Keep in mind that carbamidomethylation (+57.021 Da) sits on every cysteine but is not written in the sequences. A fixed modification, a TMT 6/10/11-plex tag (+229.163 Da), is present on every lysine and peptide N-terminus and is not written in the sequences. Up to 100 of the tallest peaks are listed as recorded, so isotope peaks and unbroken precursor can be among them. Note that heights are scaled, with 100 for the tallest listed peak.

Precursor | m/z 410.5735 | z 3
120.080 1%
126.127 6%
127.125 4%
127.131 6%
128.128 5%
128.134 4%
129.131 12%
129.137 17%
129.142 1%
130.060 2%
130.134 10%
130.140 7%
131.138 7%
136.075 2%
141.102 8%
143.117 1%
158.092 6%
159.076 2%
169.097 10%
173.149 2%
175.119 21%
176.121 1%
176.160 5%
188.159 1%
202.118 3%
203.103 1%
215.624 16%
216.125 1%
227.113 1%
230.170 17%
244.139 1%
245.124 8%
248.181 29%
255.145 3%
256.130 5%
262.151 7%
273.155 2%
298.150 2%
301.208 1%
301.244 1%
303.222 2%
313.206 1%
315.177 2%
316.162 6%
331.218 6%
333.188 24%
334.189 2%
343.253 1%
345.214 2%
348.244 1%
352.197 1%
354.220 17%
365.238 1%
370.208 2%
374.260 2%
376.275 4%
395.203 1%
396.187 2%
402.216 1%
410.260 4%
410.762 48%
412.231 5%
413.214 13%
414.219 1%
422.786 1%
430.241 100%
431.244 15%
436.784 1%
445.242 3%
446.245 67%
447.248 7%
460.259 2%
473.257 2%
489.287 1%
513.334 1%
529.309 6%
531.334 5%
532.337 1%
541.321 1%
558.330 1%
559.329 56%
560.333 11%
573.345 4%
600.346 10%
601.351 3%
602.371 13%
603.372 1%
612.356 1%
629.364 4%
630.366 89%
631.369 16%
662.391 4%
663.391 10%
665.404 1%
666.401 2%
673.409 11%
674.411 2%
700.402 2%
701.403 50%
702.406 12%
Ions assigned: y_1 +R = 175.119 | y_2 +S = 262.151 | y_3 +A = 333.188 | y_4 +P = 430.241 | y_4²⁺ = 215.624 | y_5 +V = 529.309 | y_6 +A = 600.346 | b_1 +T = 331.218 | b_2 +D = 446.245 | b_3 +L = 559.329 | b_4 +A = 630.366 | b_5 +A = 701.403 | y_1-NH3 = 158.092 | y_2-H2O = 244.139 | y_2-NH3 = 245.124 | y_3-H2O = 315.177 | y_3-NH3 = 316.162 | y_4-H2O = 412.231 | y_4-NH3 = 413.214 | b_3-H2O = 541.321 | b_4-H2O = 612.356 | a_1 = 303.222 | a_3 = 531.334 | a_4 = 602.371 | a_5 = 673.409 | int(PA-CO) = 141.102 | int(AS) = 159.076 | int(PA) = 169.097 | int(PAS) = 256.130 | whole tag = 230.170 | reporter = 126.127 | reporter = 127.125 | reporter = 127.131 | reporter = 128.128 | reporter = 128.134 | reporter = 129.131 | reporter = 129.137 | reporter = 129.142 | reporter = 130.134 | reporter = 130.140 | reporter = 131.138 | y_1 isotope = 176.121 | y_4²⁺ isotope = 216.125 | y_3 isotope = 334.189 | y_4-NH3 isotope = 414.219 | y_4 isotope = 431.244 | b_2 isotope = 447.248 | a_3 isotope = 532.337 | b_3 isotope = 560.333 | y_6 isotope = 601.351 | a_4 isotope = 603.372 | b_4 isotope = 631.369 | a_5 isotope = 674.411 | b_5 isotope = 702.406
Sequences that fit:
1) TDLAAVPASR, almost certain
Theoretical neutral mass: 1228.6978 Da | Precursor mass error: +0.7 ppm | Bond coverage: 9 of 9 | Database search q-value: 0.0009 | Protein's organism: Homo sapiens | Stretches of unproven order: none

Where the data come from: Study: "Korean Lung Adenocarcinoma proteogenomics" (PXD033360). Origin (species): Homo sapiens. Sample details: material: lung tissue; clinical group: never-smoker lung adenocarcinoma without EGFR or ALK alteration; extract: tryptic peptides, high-pH reversed-phase fraction, global proteome; fraction: 11. The sample was digested using trypsin. Data were collected with HCD fragmentation on Q Exactive.